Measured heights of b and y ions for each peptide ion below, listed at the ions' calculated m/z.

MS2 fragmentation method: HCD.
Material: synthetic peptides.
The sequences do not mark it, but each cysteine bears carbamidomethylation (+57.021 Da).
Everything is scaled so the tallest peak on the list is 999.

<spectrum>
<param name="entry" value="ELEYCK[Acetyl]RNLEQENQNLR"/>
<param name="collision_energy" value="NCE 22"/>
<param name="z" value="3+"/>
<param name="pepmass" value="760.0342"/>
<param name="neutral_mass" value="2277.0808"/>
<mass_to_charge>175.119 243.134 288.203 322.677 372.177 387.199 402.246 451.228 515.749 530.305 535.240 568.264 572.291 624.806 629.313 644.347 689.327 707.363 753.356 773.390 792.416 817.878 872.431 874.899 901.449 938.928 953.963 1018.484 1030.491 1052.492 1143.575 1248.604 1257.618 1377.647</mass_to_charge>
<intensity>70 170 40 10 140 20 80 110 70 100 20 90 50 200 10 290 230 320 120 320 300 120 689 40 589 60 999 919 330 20 40 20 10 50</intensity>
<assignment>"y(1)" "b(2)" "y(2)" "y(5)^2" "b(3)" "y(6)^2" "y(3)" "y(7)^2" "y(8)^2" "y(4)" "b(4)" "b(8)^2" "y(9)^2" "b(9)^2" "y(10)^2" "y(5)" "b(10)^2" "y(11)^2" "b(11)^2" "y(6)" "y(12)^2" "b(12)^2" "y(13)^2" "b(13)^2" "y(7)" "b(14)^2" "y(14)^2" "y(15)^2" "y(8)" "b(16)^2" "y(9)" "b(9)" "y(10)" "b(10)"</assignment>
</spectrum>

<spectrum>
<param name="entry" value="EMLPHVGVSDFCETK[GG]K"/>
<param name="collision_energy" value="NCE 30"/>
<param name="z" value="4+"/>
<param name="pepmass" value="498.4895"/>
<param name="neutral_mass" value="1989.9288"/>
<mass_to_charge>147.113 261.090 374.174 389.251 390.189 463.724 490.298 507.577 533.255 539.928 564.753 614.287 619.341 692.332 760.862 779.372 809.388 926.440 1041.467 1065.503 1128.499</mass_to_charge>
<intensity>220 180 30 260 340 280 879 30 30 190 190 70 959 999 50 759 80 90 30 160 60</intensity>
<assignment>"y(1)" "b(2)" "b(3)" "y(2)" "y(5)^2" "y(6)^2" "y(3)" "y(12)^3" "b(10)^2" "y(13)^3" "y(8)^2" "y(9)^2" "y(4)" "y(11)^2" "y(12)^2" "y(5)" "y(13)^2" "y(6)" "y(7)" "b(10)" "y(8)"</assignment>
</spectrum>

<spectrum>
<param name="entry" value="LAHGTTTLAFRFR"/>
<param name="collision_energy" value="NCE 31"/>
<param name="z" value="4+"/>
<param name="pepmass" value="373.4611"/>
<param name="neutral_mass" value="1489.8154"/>
<mass_to_charge>161.597 175.119 185.128 304.180 313.182 322.187 348.701 405.243 436.239 439.575 455.767 459.918 478.288 480.257 506.290 556.814 581.304 585.325 625.357 653.854 682.352 696.394 809.478</mass_to_charge>
<intensity>10 140 50 40 100 170 789 999 400 30 659 70 20 60 180 90 40 719 20 20 20 50 20</intensity>
<assignment>"y(2)^2" "y(1)" "b(2)" "y(7)^3" "y(4)^2" "y(2)" "y(5)^2" "y(6)^2" "y(11)^3" "b(12)^3" "y(7)^2" "y(12)^3" "y(3)" "b(5)" "y(8)^2" "y(9)^2" "b(6)" "y(10)^2" "y(4)" "y(11)^2" "b(7)" "y(5)" "y(6)"</assignment>
</spectrum>